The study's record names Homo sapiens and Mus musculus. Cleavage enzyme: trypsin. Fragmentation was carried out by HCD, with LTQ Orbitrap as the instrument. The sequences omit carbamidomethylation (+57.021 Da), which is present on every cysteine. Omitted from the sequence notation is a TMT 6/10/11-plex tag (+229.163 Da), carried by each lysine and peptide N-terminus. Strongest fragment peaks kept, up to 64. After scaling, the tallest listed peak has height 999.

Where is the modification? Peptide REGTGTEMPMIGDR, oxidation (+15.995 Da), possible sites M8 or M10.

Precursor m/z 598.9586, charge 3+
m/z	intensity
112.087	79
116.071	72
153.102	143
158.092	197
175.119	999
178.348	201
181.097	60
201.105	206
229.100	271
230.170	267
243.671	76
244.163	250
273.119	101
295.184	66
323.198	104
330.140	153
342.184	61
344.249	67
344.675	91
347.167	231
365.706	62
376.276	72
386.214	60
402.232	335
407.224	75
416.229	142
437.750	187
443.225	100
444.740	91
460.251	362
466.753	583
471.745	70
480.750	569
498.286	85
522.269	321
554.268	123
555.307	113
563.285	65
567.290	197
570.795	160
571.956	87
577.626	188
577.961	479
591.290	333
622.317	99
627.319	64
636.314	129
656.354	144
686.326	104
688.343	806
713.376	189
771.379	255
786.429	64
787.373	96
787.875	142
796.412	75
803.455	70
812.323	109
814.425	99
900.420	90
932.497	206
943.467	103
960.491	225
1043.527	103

So it is M8: REGTGTEM[+15.9949]PMIGDR. ion(s): b8^2 at 554.268, y5 at 591.290 and y6 at 688.343 | fits: M8 | does not fit: M10.

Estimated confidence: very high
Fragment ions: 175.119 = y1; 347.167 = y3; 460.251 = y4; 591.290 = y5; 688.343 = y6; 344.675 = y6^2; 365.706 = b5^2; 416.229 = b6^2; 960.491 = b7; 480.750 = b7^2; 554.268 = b8^2; 158.092 = y1-NH3; 273.119 = y2-NH3; 330.140 = y3-NH3; 443.225 = y4-NH3; 771.379 = y7-CH4SO; 900.420 = y8-CH4SO; 498.286 = b2-NH3; 555.307 = b3-NH3; 656.354 = b4-NH3; 713.376 = b5-NH3; 814.425 = b6-NH3; 407.224 = b6-H2O^2; 943.467 = b7-NH3; 471.745 = b7-H2O^2; 1043.527 = b8-CH4SO; 932.497 = a7; 577.626 = parent-CH4SO^3; 201.105 = int. PM-CO; 229.100 = int. PM; 342.184 = int. PMI; 112.087 = Imm-R-NH3; 230.170 = whole tag